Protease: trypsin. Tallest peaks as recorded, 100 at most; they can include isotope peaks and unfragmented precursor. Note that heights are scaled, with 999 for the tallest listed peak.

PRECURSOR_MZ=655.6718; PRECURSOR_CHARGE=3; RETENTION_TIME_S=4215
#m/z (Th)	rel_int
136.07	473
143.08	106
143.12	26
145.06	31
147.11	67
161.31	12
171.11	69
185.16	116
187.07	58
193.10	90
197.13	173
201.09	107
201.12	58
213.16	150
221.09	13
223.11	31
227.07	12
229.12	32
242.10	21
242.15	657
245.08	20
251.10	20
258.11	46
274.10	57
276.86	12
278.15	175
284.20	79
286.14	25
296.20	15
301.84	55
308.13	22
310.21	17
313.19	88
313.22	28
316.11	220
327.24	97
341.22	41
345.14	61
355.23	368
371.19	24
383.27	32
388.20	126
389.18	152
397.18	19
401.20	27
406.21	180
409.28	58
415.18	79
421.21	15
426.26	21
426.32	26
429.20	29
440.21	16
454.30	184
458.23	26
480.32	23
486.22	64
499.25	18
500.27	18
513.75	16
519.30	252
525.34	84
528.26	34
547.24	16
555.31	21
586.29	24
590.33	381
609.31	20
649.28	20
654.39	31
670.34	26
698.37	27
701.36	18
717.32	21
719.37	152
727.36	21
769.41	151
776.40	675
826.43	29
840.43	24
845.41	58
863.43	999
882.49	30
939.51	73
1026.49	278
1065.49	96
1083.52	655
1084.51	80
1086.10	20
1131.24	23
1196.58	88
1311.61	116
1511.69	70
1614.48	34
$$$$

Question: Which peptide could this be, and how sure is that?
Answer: AAVLVAEDLGYSGEALQMK - 0.99

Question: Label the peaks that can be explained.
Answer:
143.08 → b2
143.12 → internal-AV-CO
145.06 → internal-SG
147.11 → y1
171.11 → internal-AV
185.16 → internal-VL-CO
187.07 → internal-GE
193.10 → internal-GY-CO
201.09 → internal-AE
201.12 → internal-DL-CO
213.16 → internal-VL
221.09 → internal-GY
223.11 → internal-YS-CO
227.07 → internal-ED-H2O
229.12 → internal-DL
242.15 → b3
245.08 → internal-ED
251.10 → internal-YS
258.11 → internal-GEA
274.10 → internal-SGE
278.15 → y2
284.20 → internal-AVL
286.14 → internal-DLG
308.13 → internal-GYS
313.19 → internal-ALQ
316.11 → internal-AED
327.24 → a4
345.14 → internal-SGEA
355.23 → b4
371.19 → internal-GEAL
383.27 → internal-AVLV
388.20 → y3-H2O
389.18 → y3-NH3
406.21 → y3
415.18 → internal-VAED
421.21 → internal-LGYS
429.20 → internal-AEDL
454.30 → b5
513.75 → y9²⁺
519.30 → y4
525.34 → b6
590.33 → y5
701.36 → y6-H2O
719.37 → y6
769.41 → b8
776.40 → y7
845.41 → y8-H2O
863.43 → y8
882.49 → b9
939.51 → b10
1026.49 → y9
1065.49 → y10-H2O
1083.52 → y10
1311.61 → y12

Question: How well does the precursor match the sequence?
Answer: That is an error of +0.6 ppm, since the calculated m/z is 655.6714.

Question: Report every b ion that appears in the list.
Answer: b2, b3, b4, b5, b6, b8, b9 and b10.

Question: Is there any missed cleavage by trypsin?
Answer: No.

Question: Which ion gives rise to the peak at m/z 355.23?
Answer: The m/z 355.23 peak is b4, meaning the first 4 residues (AAVL), charge 1+.